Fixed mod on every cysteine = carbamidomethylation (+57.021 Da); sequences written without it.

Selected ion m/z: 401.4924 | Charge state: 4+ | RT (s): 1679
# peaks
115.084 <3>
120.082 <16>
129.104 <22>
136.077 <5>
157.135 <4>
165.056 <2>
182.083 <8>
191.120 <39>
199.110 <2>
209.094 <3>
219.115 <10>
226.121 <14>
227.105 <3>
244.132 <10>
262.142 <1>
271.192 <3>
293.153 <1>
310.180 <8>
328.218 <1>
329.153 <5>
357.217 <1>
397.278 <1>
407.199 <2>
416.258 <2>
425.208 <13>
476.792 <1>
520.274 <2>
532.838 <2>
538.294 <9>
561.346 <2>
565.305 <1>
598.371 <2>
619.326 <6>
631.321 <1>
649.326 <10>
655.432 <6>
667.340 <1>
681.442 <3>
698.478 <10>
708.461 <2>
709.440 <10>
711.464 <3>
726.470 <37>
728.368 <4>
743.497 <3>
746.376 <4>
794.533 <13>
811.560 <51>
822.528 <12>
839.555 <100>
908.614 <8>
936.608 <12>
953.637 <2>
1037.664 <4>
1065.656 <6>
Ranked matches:
* KKRIEAIPQ(deam)IDKY 75%
* KKRIEAIPQIDKY at M+1 25%
The extra dalton could be deamidation or an isotope peak.
Source protein: Glutathione S-transferase class-mu 26 kDa isozyme (P08515)
Precursor neutral mass: 1601.940 Da
Annotated peaks (best match): 839.56 [b7] | 811.56 [a7] | 726.47 [b6] | 129.10 [b2²⁺] | 425.21 [y3] | 822.53 [b7-NH3] | 936.61 [b8] | 709.44 [b6-NH3] | 649.33 [y5-H2O] | 698.48 [a6] | 244.13 [internal DK] | 538.29 [y4] | 908.61 [a8] | 310.18 [y2] | 182.08 [y1] | 1065.66 [b9] | 655.43 [b5] | 136.08 [imm. Y] | 746.38 [y6-H2O] | 1037.66 [a9] | 227.11 [internal PQ(deam)] | 708.46 [b6-H2O] | 199.11 [internal PQ(deam)-CO] | 407.20 [y3-H2O] | 357.22 [internal IDK] | 328.22 [b5²⁺] | 667.34 [y5] | 293.15 [y2-NH3]

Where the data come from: Origin (species): Malus domestica. In vitro kinase reaction products separated by 10% SDS-PAGE and stained with Coomassie; in-gel chymotrypsin digestion; nanoflow UPLC on an in-house C18 column (6-95% acetonitrile); Q Exactive top-20 data-dependent acquisition. Sample details: extract: in-gel chymotrypsin digest. Digestion protease: chymotrypsin. Acquired on Q Exactive.